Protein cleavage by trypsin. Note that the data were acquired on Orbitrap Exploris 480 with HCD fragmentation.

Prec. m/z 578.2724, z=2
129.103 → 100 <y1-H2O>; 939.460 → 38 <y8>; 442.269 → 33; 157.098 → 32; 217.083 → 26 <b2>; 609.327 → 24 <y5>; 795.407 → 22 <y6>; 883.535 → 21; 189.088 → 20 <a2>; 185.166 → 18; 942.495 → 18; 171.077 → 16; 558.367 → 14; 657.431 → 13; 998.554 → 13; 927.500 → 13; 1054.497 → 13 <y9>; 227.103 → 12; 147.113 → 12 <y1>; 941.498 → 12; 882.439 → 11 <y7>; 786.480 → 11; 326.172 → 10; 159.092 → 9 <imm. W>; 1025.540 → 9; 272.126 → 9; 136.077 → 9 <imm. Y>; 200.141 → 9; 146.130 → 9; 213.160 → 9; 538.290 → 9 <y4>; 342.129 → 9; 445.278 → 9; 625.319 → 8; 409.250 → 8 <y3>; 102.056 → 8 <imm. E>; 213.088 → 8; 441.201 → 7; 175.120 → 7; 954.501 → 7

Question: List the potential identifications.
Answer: TDGSWAEYVK
Est. probability: 0.99

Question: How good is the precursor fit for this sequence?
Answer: Computed m/z 578.2695, giving +5.1 ppm error.